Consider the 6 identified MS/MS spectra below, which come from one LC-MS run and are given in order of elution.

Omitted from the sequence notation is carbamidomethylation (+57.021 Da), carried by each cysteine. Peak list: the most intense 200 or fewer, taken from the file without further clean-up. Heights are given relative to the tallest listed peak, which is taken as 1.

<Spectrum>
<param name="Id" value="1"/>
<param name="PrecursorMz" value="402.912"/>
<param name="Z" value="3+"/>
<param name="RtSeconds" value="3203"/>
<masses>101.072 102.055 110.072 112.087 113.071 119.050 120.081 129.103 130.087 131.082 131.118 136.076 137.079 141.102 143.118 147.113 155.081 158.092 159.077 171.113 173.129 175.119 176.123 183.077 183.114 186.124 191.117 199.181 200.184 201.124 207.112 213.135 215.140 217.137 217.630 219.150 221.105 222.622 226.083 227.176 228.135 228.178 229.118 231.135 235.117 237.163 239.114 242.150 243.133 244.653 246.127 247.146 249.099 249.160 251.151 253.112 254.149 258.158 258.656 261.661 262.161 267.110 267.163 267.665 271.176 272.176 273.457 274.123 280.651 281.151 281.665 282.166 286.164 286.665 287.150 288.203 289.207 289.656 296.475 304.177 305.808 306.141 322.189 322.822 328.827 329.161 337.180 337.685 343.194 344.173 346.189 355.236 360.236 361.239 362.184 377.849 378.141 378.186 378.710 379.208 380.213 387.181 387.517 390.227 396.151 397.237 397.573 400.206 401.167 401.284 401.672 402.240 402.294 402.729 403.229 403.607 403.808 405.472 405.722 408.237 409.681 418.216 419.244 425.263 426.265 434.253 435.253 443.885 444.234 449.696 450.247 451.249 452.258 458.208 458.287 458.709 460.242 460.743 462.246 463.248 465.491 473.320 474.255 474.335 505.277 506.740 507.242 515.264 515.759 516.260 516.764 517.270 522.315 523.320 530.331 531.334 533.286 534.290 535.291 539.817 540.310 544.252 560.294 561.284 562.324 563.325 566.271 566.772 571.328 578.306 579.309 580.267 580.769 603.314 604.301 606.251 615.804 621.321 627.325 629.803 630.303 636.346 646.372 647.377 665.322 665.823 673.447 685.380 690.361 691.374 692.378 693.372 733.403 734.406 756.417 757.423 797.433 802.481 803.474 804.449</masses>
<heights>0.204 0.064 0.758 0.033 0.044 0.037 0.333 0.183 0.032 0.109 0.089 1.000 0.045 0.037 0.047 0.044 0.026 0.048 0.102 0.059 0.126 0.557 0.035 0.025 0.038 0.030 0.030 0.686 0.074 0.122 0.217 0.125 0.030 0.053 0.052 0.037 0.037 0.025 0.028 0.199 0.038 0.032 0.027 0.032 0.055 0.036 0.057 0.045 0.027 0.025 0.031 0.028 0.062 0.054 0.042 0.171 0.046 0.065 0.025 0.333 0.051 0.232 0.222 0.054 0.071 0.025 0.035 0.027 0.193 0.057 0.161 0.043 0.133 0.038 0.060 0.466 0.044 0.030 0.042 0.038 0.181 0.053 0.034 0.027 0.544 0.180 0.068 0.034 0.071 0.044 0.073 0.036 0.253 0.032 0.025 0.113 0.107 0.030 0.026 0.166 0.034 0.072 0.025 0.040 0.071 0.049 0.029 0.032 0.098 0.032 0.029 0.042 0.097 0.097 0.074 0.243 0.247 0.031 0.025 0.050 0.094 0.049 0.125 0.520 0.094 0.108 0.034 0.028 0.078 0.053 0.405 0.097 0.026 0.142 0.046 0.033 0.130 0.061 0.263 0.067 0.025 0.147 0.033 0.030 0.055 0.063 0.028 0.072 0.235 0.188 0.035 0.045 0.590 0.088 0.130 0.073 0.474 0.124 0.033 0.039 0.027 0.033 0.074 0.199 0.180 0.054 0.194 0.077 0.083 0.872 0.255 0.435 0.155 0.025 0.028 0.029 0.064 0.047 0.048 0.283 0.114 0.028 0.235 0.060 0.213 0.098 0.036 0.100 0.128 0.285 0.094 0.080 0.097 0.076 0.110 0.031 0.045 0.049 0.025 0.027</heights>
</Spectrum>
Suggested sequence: KYLESLIGKR (confidence 90%)
Peaks accounted for:
- 102.055: E immonium
- 112.087: R-NH3 immonium
- 136.076: Y immonium
- 137.079: Y immonium M+1
- 158.092: y1-NH3
- 175.119: y1
- 176.123: y1 M+1
- 237.163: y4^2
- 360.236: y3
- 361.239: y3 M+1
- 397.237: parent-NH3^3
- 397.573: parent-NH3^3 M+1
- 458.287: y8^2
- 473.320: y4
- 517.270: b4-NH3
- 539.817: y9^2
- 603.314: b5-H2O
- 604.301: b5-NH3
- 621.321: b5
- 802.481: y7
Another precursor seems to contribute: HEEHERPPFVAYPHLR/5 at m/z 403.61, with b2 267.110, y2 288.203, b3 396.151, y3 425.263, y4 522.315, y5 685.380, y6 756.417

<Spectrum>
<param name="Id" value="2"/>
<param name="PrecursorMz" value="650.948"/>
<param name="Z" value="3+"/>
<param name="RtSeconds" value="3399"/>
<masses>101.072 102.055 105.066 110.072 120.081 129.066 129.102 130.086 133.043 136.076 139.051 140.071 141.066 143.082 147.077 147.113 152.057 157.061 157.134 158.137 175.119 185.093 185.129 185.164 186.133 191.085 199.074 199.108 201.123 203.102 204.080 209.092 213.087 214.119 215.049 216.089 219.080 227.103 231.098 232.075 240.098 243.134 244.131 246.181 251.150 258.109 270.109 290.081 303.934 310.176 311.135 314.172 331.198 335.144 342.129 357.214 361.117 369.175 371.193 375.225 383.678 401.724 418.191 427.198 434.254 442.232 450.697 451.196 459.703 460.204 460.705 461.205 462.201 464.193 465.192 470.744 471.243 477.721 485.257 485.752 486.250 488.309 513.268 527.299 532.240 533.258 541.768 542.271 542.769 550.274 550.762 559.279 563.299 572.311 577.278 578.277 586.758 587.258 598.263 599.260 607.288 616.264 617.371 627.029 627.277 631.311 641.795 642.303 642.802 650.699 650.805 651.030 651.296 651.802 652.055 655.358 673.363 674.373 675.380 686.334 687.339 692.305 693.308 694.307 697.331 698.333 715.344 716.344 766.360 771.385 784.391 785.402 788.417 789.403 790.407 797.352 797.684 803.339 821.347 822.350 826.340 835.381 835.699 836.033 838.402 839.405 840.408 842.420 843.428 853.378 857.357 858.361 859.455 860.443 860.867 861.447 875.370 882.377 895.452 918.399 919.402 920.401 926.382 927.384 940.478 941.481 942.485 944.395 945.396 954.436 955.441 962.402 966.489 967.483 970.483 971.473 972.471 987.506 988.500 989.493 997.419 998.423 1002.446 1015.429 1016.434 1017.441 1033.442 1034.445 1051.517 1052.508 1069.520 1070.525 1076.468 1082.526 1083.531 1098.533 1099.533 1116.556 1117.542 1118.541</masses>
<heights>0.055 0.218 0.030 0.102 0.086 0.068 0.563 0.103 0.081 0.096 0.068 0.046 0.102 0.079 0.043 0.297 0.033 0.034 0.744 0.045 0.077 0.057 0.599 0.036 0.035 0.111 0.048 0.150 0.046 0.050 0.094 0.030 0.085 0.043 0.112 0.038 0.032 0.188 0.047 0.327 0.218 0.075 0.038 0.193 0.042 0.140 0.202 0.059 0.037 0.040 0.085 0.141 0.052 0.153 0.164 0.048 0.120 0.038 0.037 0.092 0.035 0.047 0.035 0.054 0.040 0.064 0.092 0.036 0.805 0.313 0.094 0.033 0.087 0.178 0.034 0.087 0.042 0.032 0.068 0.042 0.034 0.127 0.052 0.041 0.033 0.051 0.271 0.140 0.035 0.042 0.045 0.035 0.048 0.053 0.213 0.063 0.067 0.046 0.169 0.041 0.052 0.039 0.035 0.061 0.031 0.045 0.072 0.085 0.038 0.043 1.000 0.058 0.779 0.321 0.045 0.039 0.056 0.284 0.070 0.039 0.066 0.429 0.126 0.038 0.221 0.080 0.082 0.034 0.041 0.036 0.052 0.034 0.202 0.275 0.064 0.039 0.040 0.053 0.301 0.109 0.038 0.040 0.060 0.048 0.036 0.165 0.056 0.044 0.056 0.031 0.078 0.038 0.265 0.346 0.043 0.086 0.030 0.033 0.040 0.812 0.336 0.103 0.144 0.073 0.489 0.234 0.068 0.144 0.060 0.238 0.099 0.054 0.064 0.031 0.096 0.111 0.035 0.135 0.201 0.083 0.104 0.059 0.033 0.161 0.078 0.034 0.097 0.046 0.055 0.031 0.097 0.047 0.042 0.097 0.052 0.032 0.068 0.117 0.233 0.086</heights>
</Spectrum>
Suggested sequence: ETFTHVCSAPEDIECR (confidence 99%)
Peaks accounted for:
- 102.055: a1
- 110.072: H immonium
- 120.081: F immonium
- 133.043: C(cam) immonium
- 175.119: y1
- 203.102: a2
- 213.087: b2-H2O
- 231.098: b2
- 342.129: int PED
- 450.697: y7-H2O^2
- 451.196: y7-H2O^2 M+1
- 459.703: y7^2
- 460.204: y7^2 M+1
- 460.705: y7^2 M+2
- 461.205: y7^2 M+3
- 464.193: y3
- 465.192: y3 M+1
- 577.278: y4
- 578.277: y4 M+1
- 598.263: b5-H2O
- 692.305: y5
- 693.308: y5 M+1
- 694.307: y5 M+2
- 697.331: b6-H2O
- 698.333: b6-H2O M+1
- 715.344: b6
- 716.344: b6 M+1
- 803.339: y6-H2O
- 821.347: y6
- 822.350: y6 M+1
- 857.357: b7-H2O
- 858.361: b7-H2O M+1
- 875.370: b7
- 918.399: y7
- 919.402: y7 M+1
- 920.401: y7 M+2
- 944.395: b8-H2O
- 945.396: b8-H2O M+1
- 962.402: b8
- 1015.429: b9-H2O
- 1016.434: b9-H2O M+1
- 1017.441: b9-H2O M+2
- 1033.442: b9
- 1034.445: b9 M+1
- 1076.468: y9
Another precursor seems to contribute: ALEQANGELEVK/2 at m/z 650.84, with y1 147.113, b2 185.129, y2 246.181, b3 314.172, y3 375.225, b4 442.232, y4 488.309, b5 513.268, y6 674.373, y7 788.417, y8 859.455, y9 987.506, y10 1116.556

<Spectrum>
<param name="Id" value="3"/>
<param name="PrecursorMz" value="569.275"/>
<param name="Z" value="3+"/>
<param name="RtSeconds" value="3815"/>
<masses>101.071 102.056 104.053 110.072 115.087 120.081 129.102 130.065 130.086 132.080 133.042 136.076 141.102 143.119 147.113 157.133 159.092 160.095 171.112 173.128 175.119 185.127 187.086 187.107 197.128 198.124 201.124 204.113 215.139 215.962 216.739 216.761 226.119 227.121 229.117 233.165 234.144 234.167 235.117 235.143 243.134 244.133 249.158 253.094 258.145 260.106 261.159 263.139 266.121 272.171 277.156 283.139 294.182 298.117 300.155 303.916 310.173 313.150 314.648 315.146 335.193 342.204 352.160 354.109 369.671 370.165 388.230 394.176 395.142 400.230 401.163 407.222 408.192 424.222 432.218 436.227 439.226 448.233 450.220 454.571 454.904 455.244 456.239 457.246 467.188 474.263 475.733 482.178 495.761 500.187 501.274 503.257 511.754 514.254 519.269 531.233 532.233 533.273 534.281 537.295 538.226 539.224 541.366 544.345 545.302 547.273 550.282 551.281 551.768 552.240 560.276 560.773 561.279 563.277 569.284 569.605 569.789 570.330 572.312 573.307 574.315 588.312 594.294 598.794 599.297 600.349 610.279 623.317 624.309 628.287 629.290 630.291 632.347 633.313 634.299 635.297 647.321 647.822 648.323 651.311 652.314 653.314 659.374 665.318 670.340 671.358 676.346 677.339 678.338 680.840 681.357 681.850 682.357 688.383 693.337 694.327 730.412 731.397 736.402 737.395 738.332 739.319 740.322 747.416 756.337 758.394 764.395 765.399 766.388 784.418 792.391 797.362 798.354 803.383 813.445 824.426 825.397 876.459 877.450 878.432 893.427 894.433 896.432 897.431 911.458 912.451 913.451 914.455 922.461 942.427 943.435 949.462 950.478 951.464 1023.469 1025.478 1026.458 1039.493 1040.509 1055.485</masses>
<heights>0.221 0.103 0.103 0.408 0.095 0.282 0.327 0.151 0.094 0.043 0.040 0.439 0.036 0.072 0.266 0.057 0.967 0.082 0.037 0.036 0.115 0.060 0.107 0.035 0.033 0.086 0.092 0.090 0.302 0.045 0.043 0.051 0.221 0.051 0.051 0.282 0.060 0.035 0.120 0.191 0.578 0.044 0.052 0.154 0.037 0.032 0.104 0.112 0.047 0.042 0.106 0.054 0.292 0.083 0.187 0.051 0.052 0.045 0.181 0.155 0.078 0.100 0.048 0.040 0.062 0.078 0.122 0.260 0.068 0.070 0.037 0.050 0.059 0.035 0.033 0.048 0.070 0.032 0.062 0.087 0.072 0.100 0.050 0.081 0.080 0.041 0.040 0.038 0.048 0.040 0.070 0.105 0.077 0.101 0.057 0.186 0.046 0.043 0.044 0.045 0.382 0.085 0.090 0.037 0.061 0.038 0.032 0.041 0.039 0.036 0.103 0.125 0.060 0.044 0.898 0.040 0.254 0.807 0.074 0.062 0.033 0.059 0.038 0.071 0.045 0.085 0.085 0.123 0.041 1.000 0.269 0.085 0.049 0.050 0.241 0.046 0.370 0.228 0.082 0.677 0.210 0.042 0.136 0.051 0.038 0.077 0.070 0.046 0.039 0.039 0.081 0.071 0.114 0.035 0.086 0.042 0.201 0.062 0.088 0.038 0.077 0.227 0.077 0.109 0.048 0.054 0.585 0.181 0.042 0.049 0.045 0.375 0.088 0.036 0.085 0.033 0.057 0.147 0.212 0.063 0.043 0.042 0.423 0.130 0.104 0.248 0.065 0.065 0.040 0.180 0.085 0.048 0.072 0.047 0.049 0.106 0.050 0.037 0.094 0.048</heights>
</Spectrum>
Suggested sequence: HDVDALLWQPHCSK (confidence 99%)
Peaks accounted for:
- 101.071: Q immonium
- 110.072: H immonium
- 129.102: y1-H2O
- 130.086: y1-NH3
- 133.042: C(cam) immonium
- 147.113: y1
- 159.092: W immonium
- 160.095: W immonium M+1
- 234.144: y2
- 253.094: b2
- 266.121: y4^2
- 300.155: int DAL
- 314.648: y5^2
- 352.160: b3
- 369.671: y6-H2O^2
- 370.165: y6-NH3^2
- 394.176: y3
- 467.188: b4
- 531.233: y4
- 532.233: y4 M+1
- 538.226: b5
- 563.277: parent-H2O^3
- 610.279: y5-H2O
- 623.317: a6
- 628.287: y5
- 629.290: y5 M+1
- 630.291: y5 M+2
- 651.311: b6
- 652.314: b6 M+1
- 653.314: b6 M+2
- 736.402: a7
- 738.332: y6-H2O
- 739.319: y6-NH3
- 740.322: y6-NH3 M+1
- 764.395: b7
- 765.399: b7 M+1
- 942.427: y7
- 943.435: y7 M+1
- 950.478: b8
Another precursor seems to contribute: IEVYMDGGVR/2 at m/z 569.78, with y1 175.119, b2 243.134, b3 342.204, y4 388.230, y5 503.257, y6 634.299, y7 797.362, y8 896.432, y9 1025.478

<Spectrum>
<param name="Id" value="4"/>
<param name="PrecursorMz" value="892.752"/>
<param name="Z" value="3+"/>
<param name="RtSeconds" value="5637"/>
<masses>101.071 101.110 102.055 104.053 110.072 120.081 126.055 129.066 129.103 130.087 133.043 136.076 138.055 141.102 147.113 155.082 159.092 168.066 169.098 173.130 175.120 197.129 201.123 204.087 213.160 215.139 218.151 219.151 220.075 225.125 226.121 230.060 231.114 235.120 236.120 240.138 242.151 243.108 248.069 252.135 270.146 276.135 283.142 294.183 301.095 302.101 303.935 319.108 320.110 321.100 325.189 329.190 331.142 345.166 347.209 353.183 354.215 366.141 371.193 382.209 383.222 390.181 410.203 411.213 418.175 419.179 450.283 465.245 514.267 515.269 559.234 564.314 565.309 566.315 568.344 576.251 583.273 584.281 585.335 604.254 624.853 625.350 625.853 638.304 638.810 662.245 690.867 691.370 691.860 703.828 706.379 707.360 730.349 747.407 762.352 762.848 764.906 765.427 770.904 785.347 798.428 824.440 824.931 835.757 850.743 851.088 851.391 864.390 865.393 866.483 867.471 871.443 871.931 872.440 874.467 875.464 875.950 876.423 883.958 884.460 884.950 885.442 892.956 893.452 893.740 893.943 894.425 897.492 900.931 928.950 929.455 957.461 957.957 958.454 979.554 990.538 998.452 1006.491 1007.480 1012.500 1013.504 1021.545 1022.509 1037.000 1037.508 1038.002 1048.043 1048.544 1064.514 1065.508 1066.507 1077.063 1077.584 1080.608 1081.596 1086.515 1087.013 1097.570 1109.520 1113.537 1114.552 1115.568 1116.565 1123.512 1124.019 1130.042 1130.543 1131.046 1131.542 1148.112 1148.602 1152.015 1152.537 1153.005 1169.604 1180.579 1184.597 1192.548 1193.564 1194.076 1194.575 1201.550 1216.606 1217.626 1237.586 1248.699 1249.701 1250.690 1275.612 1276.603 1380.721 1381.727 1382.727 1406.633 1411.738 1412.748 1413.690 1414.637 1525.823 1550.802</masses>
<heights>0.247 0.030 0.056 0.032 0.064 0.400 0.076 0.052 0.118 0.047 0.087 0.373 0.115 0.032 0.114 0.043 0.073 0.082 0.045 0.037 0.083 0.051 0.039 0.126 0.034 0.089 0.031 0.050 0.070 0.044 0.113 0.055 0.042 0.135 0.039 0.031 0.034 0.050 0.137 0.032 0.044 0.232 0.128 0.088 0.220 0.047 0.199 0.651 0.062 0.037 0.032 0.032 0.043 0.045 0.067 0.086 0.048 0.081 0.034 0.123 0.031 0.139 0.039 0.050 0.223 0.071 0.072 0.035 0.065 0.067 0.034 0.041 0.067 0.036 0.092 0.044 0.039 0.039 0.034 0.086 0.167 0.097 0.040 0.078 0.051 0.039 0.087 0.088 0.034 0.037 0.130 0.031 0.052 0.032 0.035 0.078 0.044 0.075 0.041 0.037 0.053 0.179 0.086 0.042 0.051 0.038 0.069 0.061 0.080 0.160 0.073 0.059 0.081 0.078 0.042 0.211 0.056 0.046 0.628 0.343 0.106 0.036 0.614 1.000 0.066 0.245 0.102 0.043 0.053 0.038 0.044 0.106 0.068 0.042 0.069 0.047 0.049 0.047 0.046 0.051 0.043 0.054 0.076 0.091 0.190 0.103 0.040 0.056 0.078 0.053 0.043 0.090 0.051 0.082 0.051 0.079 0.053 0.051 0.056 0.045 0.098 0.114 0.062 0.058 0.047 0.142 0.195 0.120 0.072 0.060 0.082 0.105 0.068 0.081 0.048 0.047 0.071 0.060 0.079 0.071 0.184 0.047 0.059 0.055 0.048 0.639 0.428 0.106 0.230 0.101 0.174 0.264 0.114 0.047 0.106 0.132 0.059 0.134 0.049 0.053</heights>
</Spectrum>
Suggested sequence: CSAVWSEDGCIYPATITSIDFKR (confidence 99%)
Peaks accounted for:
- 102.055: E immonium
- 120.081: F immonium
- 133.043: a1
- 136.076: Y immonium
- 159.092: W immonium
- 175.120: y1
- 220.075: a2
- 230.060: b2-H2O
- 248.069: b2
- 252.135: int PAT-H2O
- 270.146: int PAT
- 301.095: b3-H2O
- 302.101: int EDG
- 319.108: b3
- 320.110: b3 M+1
- 331.142: int GCI
- 383.222: y6^2
- 390.181: a4
- 418.175: b4
- 419.179: b4 M+1
- 450.283: y3
- 565.309: y4
- 566.315: y4 M+1
- 604.254: b5
- 624.853: y11^2
- 625.350: y11^2 M+1
- 625.853: y11^2 M+2
- 706.379: y12^2
- 747.407: y6-H2O
- 765.427: y6
- 866.483: y7
- 871.443: y15^2
- 928.950: y16^2
- 929.455: y16^2 M+1
- 979.554: y8
- 1037.000: y18^2
- 1037.508: y18^2 M+1
- 1038.002: y18^2 M+2
- 1080.608: y9
- 1130.042: y19^2
- 1130.543: y19^2 M+1
- 1131.046: y19^2 M+2
- 1131.542: y19^2 M+3
- 1248.699: y11
- 1249.701: y11 M+1
- 1411.738: y12
- 1412.748: y12 M+1

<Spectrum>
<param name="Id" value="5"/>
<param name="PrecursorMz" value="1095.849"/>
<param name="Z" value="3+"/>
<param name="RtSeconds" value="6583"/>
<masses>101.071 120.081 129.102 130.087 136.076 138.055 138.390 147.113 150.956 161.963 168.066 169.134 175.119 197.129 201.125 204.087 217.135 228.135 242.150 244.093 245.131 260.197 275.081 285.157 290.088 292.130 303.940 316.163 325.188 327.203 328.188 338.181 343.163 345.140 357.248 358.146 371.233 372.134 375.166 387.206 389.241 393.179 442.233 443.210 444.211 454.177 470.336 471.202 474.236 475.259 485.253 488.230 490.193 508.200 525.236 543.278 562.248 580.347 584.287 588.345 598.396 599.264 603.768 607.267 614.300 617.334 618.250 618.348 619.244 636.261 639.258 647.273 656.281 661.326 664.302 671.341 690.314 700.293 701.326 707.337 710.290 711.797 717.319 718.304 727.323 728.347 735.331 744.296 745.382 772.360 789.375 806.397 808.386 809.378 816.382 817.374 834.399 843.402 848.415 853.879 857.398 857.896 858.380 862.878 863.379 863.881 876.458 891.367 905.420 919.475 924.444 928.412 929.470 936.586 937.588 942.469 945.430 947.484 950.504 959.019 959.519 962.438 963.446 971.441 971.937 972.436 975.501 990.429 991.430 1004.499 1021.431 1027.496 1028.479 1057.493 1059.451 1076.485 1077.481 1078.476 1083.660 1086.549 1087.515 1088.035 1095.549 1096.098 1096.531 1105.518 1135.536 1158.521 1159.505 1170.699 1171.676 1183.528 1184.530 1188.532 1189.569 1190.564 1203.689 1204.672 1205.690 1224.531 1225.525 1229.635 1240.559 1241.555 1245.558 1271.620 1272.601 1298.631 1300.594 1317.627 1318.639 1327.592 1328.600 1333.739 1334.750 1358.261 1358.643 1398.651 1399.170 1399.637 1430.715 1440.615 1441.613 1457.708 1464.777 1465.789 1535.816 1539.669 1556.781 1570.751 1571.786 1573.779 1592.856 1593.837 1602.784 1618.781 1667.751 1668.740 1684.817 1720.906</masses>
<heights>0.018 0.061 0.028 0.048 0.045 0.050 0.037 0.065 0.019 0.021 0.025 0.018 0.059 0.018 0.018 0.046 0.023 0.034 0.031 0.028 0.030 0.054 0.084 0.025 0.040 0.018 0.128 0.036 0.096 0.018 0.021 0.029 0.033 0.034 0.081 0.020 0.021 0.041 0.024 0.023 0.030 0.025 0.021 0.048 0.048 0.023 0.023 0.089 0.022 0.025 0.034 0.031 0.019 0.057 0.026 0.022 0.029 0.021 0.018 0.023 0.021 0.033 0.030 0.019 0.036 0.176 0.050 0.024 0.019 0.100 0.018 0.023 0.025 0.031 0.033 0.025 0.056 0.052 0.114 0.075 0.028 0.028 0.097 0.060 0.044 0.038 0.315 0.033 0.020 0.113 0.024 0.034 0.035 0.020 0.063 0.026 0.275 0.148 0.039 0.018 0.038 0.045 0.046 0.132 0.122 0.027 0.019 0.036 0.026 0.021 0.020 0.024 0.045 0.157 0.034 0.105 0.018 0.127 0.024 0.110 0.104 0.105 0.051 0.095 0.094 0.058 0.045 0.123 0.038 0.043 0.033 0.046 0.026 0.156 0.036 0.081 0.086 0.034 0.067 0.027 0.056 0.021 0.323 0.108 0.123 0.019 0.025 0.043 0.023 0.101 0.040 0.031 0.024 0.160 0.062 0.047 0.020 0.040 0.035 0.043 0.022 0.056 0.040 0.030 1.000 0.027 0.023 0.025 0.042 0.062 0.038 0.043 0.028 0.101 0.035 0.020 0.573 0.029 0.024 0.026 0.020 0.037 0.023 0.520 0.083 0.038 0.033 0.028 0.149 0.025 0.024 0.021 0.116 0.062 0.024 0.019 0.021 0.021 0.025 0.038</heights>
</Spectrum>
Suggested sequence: HGFETGDFVSFSEVQGMIQLNGCQPMEIK (confidence 90%)
Peaks accounted for:
- 101.071: Q immonium
- 120.081: F immonium
- 129.102: y1-H2O
- 130.087: y1-NH3
- 147.113: y1
- 260.197: y2
- 371.233: y3-H2O
- 389.241: y3
- 471.202: b4
- 603.768: b11-H2O^2
- 617.334: y5
- 647.273: b12-H2O^2
- 656.281: b12^2
- 707.337: y12-NH3^2
- 711.797: b13-H2O^2
- 744.296: b7
- 745.382: y6
- 853.879: b16-H2O^2
- 862.878: b16^2
- 863.379: b16^2 M+1
- 863.881: b16^2 M+2
- 891.367: b8
- 905.420: y7
- 928.412: b17^2
- 945.430: y8-NH3
- 962.438: y8
- 963.446: y8 M+1
- 990.429: b9
- 991.430: b9 M+1
- 1059.451: b10-H2O
- 1076.485: y9
- 1077.481: b10
- 1078.476: b10 M+1
- 1105.518: b20^2
- 1189.569: y10
- 1190.564: y10 M+1
- 1224.531: b11
- 1225.525: b11 M+1
- 1271.620: y22^2
- 1300.594: y11-NH3
- 1317.627: y11
- 1318.639: y11 M+1
- 1399.170: y25-H2O^2
- 1430.715: y12
- 1440.615: b13
- 1441.613: b13 M+1
- 1539.669: b14
- 1618.781: y14
- 1667.751: b15
Another precursor seems to contribute: AGYTDQVVIGMDVAASEFYR/2 at m/z 1096.52, with y1 175.119, b3 292.130, y2 338.181, b4 393.179, y3 485.253, b6 636.261, y5 701.326, b7 735.331, y6 772.360, b8 834.399, y7 843.402, y8 942.469, b9 947.484, y9 1057.493, y10 1188.532, y11 1245.558, y12 1358.643, y13 1457.708, y14 1556.781

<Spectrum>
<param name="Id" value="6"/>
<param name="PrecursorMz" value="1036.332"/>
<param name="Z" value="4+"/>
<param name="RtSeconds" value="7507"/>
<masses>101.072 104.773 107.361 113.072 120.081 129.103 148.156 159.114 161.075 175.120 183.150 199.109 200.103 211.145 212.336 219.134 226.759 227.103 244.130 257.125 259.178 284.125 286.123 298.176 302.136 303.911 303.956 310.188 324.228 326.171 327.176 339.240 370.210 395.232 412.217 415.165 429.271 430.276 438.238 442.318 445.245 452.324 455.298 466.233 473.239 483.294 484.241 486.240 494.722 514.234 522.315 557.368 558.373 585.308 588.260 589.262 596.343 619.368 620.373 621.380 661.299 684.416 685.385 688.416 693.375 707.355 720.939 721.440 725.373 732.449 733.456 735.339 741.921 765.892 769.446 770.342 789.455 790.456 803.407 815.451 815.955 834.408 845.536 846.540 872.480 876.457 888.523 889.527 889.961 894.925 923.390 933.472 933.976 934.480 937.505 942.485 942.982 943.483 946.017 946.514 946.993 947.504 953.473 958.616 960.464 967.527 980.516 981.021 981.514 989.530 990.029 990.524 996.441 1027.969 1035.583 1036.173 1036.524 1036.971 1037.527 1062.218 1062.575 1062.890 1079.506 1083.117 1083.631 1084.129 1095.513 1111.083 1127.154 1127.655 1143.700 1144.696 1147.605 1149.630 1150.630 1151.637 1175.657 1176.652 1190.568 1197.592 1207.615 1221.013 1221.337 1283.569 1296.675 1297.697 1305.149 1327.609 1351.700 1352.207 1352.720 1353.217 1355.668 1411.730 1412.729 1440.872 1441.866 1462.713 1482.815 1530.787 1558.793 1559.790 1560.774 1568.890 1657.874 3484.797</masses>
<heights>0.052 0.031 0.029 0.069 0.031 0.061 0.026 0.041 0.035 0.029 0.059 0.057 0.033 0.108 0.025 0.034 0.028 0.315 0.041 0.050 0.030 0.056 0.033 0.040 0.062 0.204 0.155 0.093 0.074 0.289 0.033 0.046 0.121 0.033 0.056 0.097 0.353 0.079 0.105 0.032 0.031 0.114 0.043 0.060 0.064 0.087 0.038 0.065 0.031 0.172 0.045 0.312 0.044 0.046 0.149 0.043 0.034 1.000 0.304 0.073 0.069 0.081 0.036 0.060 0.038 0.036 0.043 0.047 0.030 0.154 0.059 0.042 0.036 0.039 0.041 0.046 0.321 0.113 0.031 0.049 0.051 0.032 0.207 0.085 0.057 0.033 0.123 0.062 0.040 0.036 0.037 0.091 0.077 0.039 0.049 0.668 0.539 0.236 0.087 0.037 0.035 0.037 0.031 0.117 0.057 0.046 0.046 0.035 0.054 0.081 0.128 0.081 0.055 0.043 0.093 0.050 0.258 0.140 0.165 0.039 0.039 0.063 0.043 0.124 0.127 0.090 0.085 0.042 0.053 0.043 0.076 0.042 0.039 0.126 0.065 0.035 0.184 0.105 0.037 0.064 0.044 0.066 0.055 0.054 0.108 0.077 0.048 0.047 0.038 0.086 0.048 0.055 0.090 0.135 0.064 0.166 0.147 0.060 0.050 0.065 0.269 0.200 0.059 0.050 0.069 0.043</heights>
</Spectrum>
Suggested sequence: LGAQLPNDRPLPPLFNFSPGELSIQPSLNAILIPPHLR (confidence 90%)
Peaks accounted for:
- 101.072: Q immonium
- 120.081: F immonium
- 175.120: y1
- 257.125: int GAQ
- 284.125: int PGE
- 298.176: int PSL
- 310.188: y5^2
- 324.228: int LIP
- 370.210: b4
- 412.217: int PSLN
- 455.298: a5
- 483.294: b5
- 484.241: int PGELS
- 522.315: y4
- 596.343: int PSLNAI
- 619.368: y5
- 620.373: y5 M+1
- 621.380: y5 M+2
- 685.385: b13^2
- 720.939: y13^2
- 721.440: y13^2 M+1
- 732.449: y6
- 733.456: y6 M+1
- 741.921: b14^2
- 815.451: b15^2
- 815.955: b15^2 M+1
- 845.536: y7
- 846.540: y7 M+1
- 872.480: b16^2
- 937.505: b17-NH3^2
- 946.017: b17^2
- 946.514: b17^2 M+1
- 958.616: y8
- 980.516: b18-H2O^2
- 981.021: b18-H2O^2 M+1
- 981.514: b18-H2O^2 M+2
- 989.530: b18^2
- 990.029: b18^2 M+1
- 990.524: b18^2 M+2
- 1062.575: b10
- 1083.117: y20^2
- 1143.700: y10
- 1144.696: y10 M+1
- 1175.657: b11
- 1176.652: b11 M+1
- 1440.872: y13
- 1441.866: y13 M+1
Another precursor seems to contribute: GMPEVFDFNFVTMKPILS/2 at m/z 1036.52, with y2 219.134, b3 286.123, b4 415.165, y4 429.271, b5 514.234, y5 557.368, b6 661.299, y7 789.455, y8 888.523, y10 1149.630, b11 1283.569, y12 1411.730, y13 1558.793, y14 1657.874

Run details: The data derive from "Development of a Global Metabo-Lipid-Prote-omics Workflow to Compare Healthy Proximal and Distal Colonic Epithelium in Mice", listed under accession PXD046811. This one is from Mus musculus. Proximal and distal colonic epithelium of healthy wild-type mice were compared using a combined metabolomics, lipidomics and proteomics workflow. Each colon region was sampled from four mice in three biopsies each. The proteomics data are label-free. The proteins had been digested by trypsin. Acquired on Q Exactive HF-X with HCD.